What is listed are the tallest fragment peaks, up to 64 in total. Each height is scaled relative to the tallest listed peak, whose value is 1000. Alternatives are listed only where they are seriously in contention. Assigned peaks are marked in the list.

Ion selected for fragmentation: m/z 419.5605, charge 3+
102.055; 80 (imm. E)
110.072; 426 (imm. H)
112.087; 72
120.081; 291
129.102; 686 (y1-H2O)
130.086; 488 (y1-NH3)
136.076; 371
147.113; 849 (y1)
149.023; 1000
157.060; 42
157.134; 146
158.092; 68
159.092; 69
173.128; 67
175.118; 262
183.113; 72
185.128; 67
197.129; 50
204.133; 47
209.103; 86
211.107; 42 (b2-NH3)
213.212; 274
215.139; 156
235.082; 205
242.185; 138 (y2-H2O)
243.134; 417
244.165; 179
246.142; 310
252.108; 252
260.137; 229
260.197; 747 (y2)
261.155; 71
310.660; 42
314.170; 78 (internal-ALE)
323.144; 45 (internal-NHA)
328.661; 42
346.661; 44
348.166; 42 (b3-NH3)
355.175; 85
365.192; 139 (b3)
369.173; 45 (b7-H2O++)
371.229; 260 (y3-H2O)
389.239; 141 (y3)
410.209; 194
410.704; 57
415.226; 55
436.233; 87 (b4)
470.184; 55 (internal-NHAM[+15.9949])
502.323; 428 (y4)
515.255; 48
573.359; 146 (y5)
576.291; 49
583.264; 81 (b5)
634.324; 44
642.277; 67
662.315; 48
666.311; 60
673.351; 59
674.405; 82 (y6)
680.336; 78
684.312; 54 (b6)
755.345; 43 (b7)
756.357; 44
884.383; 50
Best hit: LNHAM[+15.9949]TALEIK
Reliability: secure, 99%
Formula: C54H93N15O17S
Calculated mass: 1255.6595 Da
Precursor mass error: +0.2 ppm
Matched intensity: 47%
Bonds covered: 8 of 10
Neutral mass: 1255.660 Da
Order taken from the database: L1-H3

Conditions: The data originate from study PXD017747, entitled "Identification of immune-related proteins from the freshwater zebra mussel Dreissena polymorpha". Organism: Dreissena polymorpha. Enzyme used for proteolysis: trypsin. Note that the instrument was Q Exactive HF.